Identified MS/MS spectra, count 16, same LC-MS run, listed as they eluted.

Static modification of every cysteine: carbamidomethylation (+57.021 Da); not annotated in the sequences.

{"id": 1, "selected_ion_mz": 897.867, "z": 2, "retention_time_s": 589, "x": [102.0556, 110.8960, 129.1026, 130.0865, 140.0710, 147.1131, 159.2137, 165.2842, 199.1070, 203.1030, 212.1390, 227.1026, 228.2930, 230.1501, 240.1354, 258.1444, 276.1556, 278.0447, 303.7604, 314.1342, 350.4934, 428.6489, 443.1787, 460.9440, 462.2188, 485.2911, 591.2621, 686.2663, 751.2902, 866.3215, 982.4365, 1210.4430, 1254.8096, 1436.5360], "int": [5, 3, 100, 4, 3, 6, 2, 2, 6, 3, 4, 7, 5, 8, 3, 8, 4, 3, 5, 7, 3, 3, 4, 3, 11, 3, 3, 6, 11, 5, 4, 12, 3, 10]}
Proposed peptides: {"ETKPESEQDCEGEEK": "98%"}
Assigned peaks:
147.1131: y1
276.1556: y2
462.2188: y4
591.2621: y5
751.2902: y6
866.3215: y7
1210.4430: y10
1436.5360: y12
129.1026: y1-H2O
130.0865: y1-NH3
258.1444: y2-H2O
102.0556: a1
203.1030: a2
314.1342: int PES
443.1787: int PESE
686.2663: int PESEQD

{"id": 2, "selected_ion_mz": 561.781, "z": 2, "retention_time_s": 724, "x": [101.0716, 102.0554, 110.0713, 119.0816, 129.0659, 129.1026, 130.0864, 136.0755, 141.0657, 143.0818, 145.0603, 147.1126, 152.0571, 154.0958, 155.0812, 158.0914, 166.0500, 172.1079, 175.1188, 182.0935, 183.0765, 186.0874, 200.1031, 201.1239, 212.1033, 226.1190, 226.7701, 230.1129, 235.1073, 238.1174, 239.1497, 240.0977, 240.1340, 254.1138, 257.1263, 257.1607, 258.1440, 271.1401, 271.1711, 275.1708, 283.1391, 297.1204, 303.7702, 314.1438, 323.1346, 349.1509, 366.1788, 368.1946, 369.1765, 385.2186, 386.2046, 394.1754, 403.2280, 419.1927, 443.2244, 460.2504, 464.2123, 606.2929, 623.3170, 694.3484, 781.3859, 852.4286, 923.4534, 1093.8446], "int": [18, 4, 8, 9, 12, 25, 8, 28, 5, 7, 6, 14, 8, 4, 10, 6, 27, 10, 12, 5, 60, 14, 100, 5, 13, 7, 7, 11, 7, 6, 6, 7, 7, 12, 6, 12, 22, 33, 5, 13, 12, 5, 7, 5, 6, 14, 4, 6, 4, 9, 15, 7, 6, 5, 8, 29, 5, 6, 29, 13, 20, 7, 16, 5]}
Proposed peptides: {"AQAASAYGQQK": "99%"}
Assigned peaks:
147.1126: y1
275.1708: y2
403.2280: y3
460.2504: y4
623.3170: y5
694.3484: y6
781.3859: y7
852.4286: y8
923.4534: y9
200.1031: b2
271.1401: b3
129.1026: y1-H2O
130.0864: y1-NH3
257.1607: y2-H2O
258.1440: y2-NH3
385.2186: y3-H2O
386.2046: y3-NH3
443.2244: y4-NH3
606.2929: y5-NH3
182.0935: b2-H2O
183.0765: b2-NH3
254.1138: b3-NH3
172.1079: a2
143.0818: int AA
158.0914: int GQ-CO
186.0874: int GQ
212.1033: int AAS-H2O
230.1129: int AAS
235.1073: int AY
257.1263: int QQ
314.1438: int GQQ
349.1509: int YGQ
101.0716: imm(Q)
136.0755: imm(Y)

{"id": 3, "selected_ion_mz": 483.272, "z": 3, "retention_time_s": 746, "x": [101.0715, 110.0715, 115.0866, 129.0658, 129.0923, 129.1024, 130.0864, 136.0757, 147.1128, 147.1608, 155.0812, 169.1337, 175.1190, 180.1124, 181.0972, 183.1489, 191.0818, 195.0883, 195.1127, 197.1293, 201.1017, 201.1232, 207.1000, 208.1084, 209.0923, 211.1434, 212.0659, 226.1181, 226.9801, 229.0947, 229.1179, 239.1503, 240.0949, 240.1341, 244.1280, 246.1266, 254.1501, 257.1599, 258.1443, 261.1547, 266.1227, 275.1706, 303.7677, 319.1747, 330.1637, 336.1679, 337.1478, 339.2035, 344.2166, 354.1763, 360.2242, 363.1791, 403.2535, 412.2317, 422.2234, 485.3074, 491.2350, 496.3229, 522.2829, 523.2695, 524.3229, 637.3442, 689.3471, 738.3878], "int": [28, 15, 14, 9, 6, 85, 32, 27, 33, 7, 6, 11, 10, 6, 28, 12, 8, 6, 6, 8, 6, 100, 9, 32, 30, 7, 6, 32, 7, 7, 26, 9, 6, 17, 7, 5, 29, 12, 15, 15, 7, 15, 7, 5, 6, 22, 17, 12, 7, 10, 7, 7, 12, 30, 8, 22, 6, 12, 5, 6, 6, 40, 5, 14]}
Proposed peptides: {"QPQPQQQKPLQK": "90%"}
Assigned peaks:
147.1128: y1
275.1706: y2
485.3074: y4
226.1181: b2
354.1763: b3
129.1024: y1-H2O
130.0864: y1-NH3
257.1599: y2-H2O
258.1443: y2-NH3
208.1084: b2-H2O
209.0923: b2-NH3
336.1679: b3-H2O
337.1478: b3-NH3
101.0715: a1
339.2035: int PLQ

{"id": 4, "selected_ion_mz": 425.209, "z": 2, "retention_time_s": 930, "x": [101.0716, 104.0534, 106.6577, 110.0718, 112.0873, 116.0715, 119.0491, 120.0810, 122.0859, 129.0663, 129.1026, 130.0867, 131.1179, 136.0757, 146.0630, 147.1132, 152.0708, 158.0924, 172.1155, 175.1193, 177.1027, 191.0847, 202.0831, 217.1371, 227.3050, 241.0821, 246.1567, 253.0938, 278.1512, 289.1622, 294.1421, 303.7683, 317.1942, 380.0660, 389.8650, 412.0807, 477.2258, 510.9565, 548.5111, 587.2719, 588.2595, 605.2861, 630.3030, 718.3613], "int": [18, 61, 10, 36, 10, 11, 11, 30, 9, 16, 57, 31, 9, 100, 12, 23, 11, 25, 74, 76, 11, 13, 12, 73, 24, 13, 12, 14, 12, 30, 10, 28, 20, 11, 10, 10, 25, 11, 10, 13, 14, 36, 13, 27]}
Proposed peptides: {"MIQCAAR": "99%"}
Assigned peaks:
175.1193: y1
246.1567: y2
317.1942: y3
477.2258: y4
605.2861: y5
158.0924: y1-NH3
588.2595: y5-NH3
217.1371: a2
101.0716: imm(Q)
104.0534: imm(M)
112.0873: imm(R-NH3)

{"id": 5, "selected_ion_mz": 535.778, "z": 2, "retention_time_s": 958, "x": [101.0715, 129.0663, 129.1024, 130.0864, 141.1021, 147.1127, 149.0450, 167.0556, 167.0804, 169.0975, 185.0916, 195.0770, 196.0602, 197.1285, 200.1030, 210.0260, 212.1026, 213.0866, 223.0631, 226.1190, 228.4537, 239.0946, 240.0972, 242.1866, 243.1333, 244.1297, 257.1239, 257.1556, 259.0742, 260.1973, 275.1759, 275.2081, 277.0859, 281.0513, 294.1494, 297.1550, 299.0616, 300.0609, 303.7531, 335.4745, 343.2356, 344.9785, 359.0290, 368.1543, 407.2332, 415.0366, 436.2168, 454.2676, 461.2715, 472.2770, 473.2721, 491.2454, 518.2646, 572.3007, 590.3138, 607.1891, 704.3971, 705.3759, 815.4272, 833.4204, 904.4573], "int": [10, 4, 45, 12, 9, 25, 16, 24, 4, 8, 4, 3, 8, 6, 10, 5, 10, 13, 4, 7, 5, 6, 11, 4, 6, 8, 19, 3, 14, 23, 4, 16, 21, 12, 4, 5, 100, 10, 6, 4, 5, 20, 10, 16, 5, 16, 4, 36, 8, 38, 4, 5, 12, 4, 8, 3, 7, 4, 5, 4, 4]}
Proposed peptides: {"[-17.0265]-QGAQIEADKK": "99%"}
Assigned peaks:
147.1127: y1
275.2081: y2
461.2715: y4
590.3138: y5
240.0972: b3
368.1543: b4
129.1024: y1-H2O
130.0864: y1-NH3
572.3007: y5-H2O
212.1026: a3
101.0715: imm(Q)

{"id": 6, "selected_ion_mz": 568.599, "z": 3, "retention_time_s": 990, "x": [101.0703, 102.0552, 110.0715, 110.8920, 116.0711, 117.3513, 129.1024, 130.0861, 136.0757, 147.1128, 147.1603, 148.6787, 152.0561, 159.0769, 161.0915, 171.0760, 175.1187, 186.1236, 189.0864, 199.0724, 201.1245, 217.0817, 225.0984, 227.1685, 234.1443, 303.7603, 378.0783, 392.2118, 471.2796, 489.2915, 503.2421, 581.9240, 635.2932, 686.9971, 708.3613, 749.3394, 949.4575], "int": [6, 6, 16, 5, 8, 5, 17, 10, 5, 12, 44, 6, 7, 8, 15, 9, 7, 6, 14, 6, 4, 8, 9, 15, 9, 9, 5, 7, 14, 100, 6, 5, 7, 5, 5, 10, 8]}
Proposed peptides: {"TSENVSHSLNDQSASK": "90%"}
Assigned peaks:
147.1128: y1
234.1443: y2
392.2118: y4
635.2932: y6
749.3394: y7
949.4575: y9
189.0864: b2
129.1024: y1-H2O
130.0861: y1-NH3
503.2421: y5-NH3
171.0760: b2-H2O
161.0915: a2
101.0703: imm(Q)
102.0552: imm(E)
110.0715: imm(H)

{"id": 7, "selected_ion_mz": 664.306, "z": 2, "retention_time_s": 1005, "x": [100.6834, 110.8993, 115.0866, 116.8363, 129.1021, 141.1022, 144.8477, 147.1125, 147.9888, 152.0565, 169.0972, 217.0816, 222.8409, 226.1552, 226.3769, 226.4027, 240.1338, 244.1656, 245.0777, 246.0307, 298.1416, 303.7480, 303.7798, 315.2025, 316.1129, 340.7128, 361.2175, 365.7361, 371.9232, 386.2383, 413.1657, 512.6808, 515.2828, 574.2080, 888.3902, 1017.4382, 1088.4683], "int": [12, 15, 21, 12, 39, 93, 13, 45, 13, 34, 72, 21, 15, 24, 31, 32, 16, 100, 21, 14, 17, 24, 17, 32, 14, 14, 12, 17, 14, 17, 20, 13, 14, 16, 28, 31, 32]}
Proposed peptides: {"AAPAEDEEEAAPK": "98%"}
Assigned peaks:
147.1125: y1
244.1656: y2
315.2025: y3
386.2383: y4
515.2828: y5
888.3902: y8
1017.4382: y9
1088.4683: y10
240.1338: b3
129.1021: y1-H2O
226.1552: y2-H2O
115.0866: a2
298.1416: int PAE
316.1129: int AED
413.1657: int PAED

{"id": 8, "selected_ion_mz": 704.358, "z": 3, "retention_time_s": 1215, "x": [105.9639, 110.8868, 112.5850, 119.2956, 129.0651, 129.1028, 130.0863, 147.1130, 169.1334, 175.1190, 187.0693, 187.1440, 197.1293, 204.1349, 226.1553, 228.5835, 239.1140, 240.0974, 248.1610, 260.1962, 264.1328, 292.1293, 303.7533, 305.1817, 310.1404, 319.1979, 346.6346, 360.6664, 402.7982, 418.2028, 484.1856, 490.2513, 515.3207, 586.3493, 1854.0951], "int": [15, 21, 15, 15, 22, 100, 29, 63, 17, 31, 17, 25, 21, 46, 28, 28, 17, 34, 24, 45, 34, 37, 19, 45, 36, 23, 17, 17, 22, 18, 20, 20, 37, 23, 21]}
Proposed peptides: {"QQDGEEPKKDEAVAAPVATK": "90%"}
Assigned peaks:
147.1130: y1
248.1610: y2
319.1979: y3
515.3207: y5
129.1028: y1-H2O
130.0863: y1-NH3
239.1140: b2-H2O
240.0974: b2-NH3

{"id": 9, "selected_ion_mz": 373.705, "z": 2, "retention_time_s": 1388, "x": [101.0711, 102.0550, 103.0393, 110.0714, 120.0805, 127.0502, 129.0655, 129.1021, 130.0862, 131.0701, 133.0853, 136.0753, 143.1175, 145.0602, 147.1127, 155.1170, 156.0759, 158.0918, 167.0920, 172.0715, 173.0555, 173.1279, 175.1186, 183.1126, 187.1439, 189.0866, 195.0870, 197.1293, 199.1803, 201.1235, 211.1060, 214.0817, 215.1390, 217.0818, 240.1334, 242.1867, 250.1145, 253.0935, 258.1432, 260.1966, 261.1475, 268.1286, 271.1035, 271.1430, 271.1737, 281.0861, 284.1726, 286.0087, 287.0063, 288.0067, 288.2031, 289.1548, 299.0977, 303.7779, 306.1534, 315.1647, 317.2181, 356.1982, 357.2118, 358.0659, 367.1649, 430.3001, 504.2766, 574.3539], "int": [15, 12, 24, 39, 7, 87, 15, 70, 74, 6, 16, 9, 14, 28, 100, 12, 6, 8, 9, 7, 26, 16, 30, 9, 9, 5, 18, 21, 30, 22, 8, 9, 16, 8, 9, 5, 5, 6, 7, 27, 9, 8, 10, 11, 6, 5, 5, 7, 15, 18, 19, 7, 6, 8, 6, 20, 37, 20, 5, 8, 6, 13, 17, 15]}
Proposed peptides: {"GDGSIGIK": "98%"}
Assigned peaks:
147.1127: y1
260.1966: y2
317.2181: y3
430.3001: y4
574.3539: y6
173.0555: b2
129.1021: y1-H2O
130.0862: y1-NH3
242.1867: y2-H2O
299.0977: b4-H2O
145.0602: a2
240.1334: int GSI-H2O
258.1432: int GSI
315.1647: int GSIG

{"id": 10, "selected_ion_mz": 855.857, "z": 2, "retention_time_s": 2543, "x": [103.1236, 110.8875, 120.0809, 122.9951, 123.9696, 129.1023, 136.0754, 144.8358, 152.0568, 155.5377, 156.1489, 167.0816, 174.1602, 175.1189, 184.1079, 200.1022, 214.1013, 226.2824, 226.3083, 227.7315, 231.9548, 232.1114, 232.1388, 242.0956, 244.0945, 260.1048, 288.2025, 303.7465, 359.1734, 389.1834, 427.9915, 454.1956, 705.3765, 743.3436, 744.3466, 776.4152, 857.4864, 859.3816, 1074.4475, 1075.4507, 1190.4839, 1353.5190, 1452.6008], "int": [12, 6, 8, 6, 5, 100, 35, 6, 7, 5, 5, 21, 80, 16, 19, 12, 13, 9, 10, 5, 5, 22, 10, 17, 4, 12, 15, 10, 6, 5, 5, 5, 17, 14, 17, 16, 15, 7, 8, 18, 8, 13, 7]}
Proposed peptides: {"QMVYDSEDNSYFGR": "90%"}
Assigned peaks:
175.1189: y1
232.1388: y2
743.3436: y6
1074.4475: y9
260.1048: b2
359.1734: b3
242.0956: b2-H2O
232.1114: a2
120.0809: imm(F)
136.0754: imm(Y)

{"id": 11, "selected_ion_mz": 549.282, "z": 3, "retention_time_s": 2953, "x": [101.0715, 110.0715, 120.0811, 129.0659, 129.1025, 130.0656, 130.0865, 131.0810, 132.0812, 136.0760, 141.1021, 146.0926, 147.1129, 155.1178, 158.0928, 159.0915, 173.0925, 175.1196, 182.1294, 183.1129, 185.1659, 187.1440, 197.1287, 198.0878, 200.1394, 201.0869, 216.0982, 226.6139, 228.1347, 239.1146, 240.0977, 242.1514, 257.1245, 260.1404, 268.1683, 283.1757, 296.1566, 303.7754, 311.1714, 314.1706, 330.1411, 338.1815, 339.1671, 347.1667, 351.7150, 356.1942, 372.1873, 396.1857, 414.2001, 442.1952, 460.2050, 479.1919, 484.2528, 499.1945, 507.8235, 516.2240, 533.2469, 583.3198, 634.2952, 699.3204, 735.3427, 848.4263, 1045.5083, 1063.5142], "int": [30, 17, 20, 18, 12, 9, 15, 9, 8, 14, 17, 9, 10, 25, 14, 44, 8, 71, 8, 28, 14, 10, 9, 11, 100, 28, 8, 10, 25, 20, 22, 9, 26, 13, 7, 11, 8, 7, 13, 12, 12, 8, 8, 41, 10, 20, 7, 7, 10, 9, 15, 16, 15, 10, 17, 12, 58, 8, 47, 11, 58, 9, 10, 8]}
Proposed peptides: {"NIQQVGGTLTTWGDR": "99%"}
Assigned peaks:
175.1196: y1
347.1667: y3
533.2469: y4
634.2952: y5
735.3427: y6
848.4263: y7
1063.5142: y10
228.1347: b2
356.1942: b3
484.2528: b4
583.3198: b5
158.0928: y1-NH3
330.1411: y3-NH3
516.2240: y4-NH3
1045.5083: y10-H2O
338.1815: b3-H2O
339.1671: b3-NH3
200.1394: a2
198.0878: int GGT-H2O
216.0982: int GGT
242.1514: int IQ
257.1245: int QQ
101.0715: imm(Q)
159.0915: imm(W)

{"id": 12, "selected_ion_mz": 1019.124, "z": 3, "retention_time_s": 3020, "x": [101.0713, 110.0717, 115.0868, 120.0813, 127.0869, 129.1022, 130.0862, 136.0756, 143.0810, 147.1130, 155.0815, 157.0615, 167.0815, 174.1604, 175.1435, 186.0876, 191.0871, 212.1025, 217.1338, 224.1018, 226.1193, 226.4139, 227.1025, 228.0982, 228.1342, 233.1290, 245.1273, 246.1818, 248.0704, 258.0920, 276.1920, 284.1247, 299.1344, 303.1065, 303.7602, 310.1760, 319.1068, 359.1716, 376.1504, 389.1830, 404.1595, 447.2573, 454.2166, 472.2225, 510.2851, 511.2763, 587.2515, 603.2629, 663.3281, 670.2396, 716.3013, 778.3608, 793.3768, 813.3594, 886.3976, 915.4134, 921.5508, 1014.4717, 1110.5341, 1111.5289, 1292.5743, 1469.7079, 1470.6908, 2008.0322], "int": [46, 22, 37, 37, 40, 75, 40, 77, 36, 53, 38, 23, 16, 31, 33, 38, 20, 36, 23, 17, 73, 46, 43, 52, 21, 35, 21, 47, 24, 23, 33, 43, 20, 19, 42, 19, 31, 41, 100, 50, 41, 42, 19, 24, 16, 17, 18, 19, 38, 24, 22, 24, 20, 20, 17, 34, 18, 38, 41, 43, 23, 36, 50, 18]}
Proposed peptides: {"VAGPEPYDPNPQYTFSYDVHDGSTGDVK": "90%"}
Assigned peaks:
147.1130: y1
246.1818: y2
663.3281: y7
778.3608: y8
915.4134: y9
1014.4717: y10
1292.5743: y12
228.1342: b3
129.1022: y1-H2O
130.0862: y1-NH3
226.1193: int AGP
284.1247: int GPE
376.1504: int PYD
389.1830: int PQY
101.0713: imm(Q)
110.0717: imm(H)
120.0813: imm(F)
136.0756: imm(Y)

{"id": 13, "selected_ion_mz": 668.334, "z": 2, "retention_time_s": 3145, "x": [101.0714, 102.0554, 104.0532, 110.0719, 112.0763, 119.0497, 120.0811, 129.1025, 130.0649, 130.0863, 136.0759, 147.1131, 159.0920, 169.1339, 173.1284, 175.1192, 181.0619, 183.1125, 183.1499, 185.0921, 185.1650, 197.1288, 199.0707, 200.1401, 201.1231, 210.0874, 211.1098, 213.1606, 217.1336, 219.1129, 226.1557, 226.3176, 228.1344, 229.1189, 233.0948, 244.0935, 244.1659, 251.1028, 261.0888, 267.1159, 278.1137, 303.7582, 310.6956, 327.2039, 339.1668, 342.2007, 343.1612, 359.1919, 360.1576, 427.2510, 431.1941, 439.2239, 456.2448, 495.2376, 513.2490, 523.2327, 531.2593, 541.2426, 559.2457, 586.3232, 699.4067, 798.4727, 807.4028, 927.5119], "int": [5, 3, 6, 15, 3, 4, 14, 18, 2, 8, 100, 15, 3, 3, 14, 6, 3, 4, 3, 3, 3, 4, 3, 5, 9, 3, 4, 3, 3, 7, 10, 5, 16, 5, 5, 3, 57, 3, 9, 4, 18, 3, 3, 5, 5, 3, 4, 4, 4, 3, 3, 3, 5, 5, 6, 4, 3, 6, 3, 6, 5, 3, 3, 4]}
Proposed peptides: {"GGYMEVLNLDPK": "99%"}
Assigned peaks:
147.1131: y1
244.1659: y2
359.1919: y3
586.3232: y5
699.4067: y6
798.4727: y7
927.5119: y8
278.1137: b3
129.1025: y1-H2O
130.0863: y1-NH3
226.1557: y2-H2O
185.1650: int VL-CO
200.1401: int LN-CO
201.1231: int EV-CO
211.1098: int EV-H2O
213.1606: int VL
228.1344: int LN
229.1189: int EV
233.0948: int ME-CO
261.0888: int ME
327.2039: int VLN
342.2007: int EVL
343.1612: int NLD
360.1576: int MEV
456.2448: int EVLN
102.0554: imm(E)
104.0532: imm(M)
136.0759: imm(Y)

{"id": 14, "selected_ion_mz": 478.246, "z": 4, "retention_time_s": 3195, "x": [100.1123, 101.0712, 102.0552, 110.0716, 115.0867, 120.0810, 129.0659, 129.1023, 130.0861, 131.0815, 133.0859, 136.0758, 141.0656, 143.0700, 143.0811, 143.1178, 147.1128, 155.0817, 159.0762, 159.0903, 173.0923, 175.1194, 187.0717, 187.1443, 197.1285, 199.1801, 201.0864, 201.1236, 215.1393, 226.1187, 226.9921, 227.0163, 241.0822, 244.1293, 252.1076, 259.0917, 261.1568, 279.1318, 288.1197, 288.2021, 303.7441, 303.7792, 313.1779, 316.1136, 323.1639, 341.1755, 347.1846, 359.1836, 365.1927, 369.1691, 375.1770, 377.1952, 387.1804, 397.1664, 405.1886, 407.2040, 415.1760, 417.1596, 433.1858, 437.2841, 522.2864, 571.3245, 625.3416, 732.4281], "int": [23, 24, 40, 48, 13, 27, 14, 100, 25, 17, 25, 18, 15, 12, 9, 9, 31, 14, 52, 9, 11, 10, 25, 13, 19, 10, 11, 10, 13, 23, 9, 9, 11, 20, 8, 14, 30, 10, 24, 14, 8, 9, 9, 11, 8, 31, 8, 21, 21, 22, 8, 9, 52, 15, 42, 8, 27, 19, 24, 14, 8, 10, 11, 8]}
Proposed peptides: {"TGEELQAAEDKINHLNK": "90%"}
Assigned peaks:
147.1128: y1
261.1568: y2
131.0815: y2++
625.3416: y5
313.1779: y5++
159.0762: b2
288.1197: b3
417.1596: b4
129.1023: y1-H2O
130.0861: y1-NH3
244.1293: y2-NH3
141.0656: b2-H2O
316.1136: int GEE
365.1927: int INH
101.0712: imm(Q)
102.0552: imm(E)
110.0716: imm(H)

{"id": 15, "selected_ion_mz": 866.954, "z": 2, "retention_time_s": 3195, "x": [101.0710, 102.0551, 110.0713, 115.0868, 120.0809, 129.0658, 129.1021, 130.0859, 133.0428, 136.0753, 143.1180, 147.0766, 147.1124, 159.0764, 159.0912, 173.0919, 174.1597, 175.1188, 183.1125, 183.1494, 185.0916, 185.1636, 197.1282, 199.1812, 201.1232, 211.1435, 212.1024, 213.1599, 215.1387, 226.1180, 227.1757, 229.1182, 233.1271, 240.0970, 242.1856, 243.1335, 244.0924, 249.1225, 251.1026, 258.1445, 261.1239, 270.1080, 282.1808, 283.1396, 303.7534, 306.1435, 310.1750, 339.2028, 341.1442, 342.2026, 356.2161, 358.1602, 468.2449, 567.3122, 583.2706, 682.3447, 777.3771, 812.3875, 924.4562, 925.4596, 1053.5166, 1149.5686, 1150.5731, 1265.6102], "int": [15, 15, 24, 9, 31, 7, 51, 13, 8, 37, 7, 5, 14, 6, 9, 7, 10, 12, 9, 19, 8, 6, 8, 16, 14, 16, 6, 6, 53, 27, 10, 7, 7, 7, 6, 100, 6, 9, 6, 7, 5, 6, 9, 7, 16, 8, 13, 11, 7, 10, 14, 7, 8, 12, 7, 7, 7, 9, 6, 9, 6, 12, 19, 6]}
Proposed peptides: {"LELLDPQLEDSGLYK": "99%"}
Assigned peaks:
147.1124: y1
310.1750: y2
567.3122: y5
682.3447: y6
924.4562: y8
1149.5686: y10
243.1335: b2
356.2161: b3
129.1021: y1-H2O
130.0859: y1-NH3
215.1387: a2
258.1445: int SGL
339.2028: int PQL
341.1442: int DPQ
342.2026: int LLD
358.1602: int LED
468.2449: int PQLE
583.2706: int PQLED
101.0710: imm(Q)
102.0551: imm(E)
136.0753: imm(Y)

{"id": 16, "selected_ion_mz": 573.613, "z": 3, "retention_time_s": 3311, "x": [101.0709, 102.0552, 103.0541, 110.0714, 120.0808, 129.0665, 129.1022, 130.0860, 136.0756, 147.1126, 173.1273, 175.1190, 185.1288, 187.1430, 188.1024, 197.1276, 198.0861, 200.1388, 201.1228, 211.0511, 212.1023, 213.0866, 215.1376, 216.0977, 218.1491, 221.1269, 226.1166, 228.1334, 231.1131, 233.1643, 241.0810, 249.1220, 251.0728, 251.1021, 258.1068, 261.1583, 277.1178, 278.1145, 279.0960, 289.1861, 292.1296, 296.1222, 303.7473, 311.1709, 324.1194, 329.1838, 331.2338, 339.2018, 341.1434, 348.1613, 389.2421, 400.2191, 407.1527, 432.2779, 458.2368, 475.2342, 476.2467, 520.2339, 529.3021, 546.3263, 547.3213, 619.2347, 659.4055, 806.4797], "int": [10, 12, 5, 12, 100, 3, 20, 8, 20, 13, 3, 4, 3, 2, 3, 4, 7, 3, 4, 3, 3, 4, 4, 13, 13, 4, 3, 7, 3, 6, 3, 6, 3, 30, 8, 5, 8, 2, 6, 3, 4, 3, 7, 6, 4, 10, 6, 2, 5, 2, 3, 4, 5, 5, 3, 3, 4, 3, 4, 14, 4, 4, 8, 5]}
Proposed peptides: {"DYQETFEFINTLAK": "99%"}
Assigned peaks:
147.1126: y1
218.1491: y2
331.2338: y3
432.2779: y4
546.3263: y5
659.4055: y6
806.4797: y7
279.0960: b2
407.1527: b3
129.1022: y1-H2O
130.0860: y1-NH3
200.1388: y2-H2O
201.1228: y2-NH3
529.3021: y5-NH3
619.2347: b5-H2O
251.1021: a2
185.1288: int LA
187.1430: int TL-CO
188.1024: int NT-CO
197.1276: int TL-H2O
198.0861: int NT-H2O
215.1376: int TL
216.0977: int NT
221.1269: int TF-CO
228.1334: int IN
231.1131: int TF-H2O
233.1643: int FI-CO
249.1220: int TF
258.1068: int QE
261.1583: int FI
277.1178: int FE
292.1296: int YQ
400.2191: int NTLA
476.2467: int FINT
101.0709: imm(Q)
102.0552: imm(E)
120.0808: imm(F)
136.0756: imm(Y)

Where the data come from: The sample was taken from Drosophila melanogaster. The study asks how Drosophila Neuroligin 2 (DNlg2) controls F-actin assembly at the neuromuscular junction. Mass spectrometry was used to find DNlg2-interacting proteins. One experiment used GFP-Trap pull-down of EGFP-tagged DNlg2 against a GFP-only control. The other used GST pull-downs of the extracellular and intracellular DNlg2 fragments incubated with adult fly head lysate. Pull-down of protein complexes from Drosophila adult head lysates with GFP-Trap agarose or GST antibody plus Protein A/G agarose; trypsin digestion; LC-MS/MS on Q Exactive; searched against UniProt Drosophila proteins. Sample conditions: extract: affinity pull-down. Protease for the digest: trypsin. The mass spectrometer used was Q Exactive, with HCD as the fragmentation method.